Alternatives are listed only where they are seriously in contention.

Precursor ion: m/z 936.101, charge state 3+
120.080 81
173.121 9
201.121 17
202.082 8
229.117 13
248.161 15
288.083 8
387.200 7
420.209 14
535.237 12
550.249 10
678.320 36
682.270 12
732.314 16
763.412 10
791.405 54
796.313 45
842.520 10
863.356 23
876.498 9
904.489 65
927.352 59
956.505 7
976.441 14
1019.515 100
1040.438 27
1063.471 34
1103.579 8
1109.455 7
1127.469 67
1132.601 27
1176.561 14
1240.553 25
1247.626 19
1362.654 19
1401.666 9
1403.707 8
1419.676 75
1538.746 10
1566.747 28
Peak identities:
- 120.080: immonium F
- 229.117: int(LD)
- 248.161: y2
- 288.083: int(DDG)
- 387.200: b3
- 420.209: y4
- 535.237: y5
- 678.320: b5
- 682.270: y6
- 732.314: y7-CH4SO
- 763.412: a6
- 791.405: b6
- 796.313: y7
- 863.356: y8-CH4SO
- 876.498: a7
- 904.489: b7
- 927.352: y8
- 976.441: y9-CH4SO
- 1019.515: b8
- 1040.438: y9
- 1063.471: y10-CH4SO
- 1109.455: y10-H2O
- 1127.469: y10
- 1132.601: b9
- 1176.561: y11-CH4SO
- 1240.553: y11
- 1247.626: b10
- 1362.654: b11
- 1401.666: b12-H2O
- 1419.676: b12
- 1538.746: a13
- 1566.747: b13
Best match: RTEYQLLDIDDGFLSLMNM(ox)DGDTK - very high
Modified residues: oxidation on M19
Formula: C119H188N30O44S2
Calculated mass: 2805.2837 Da
Bond coverage: 18 of 23
Observed mass: 2805.281 Da
Residues the ladder does not order: R1-E3, Y4-Q5, G21-D22, T23-K24

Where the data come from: Digestion protease: trypsin.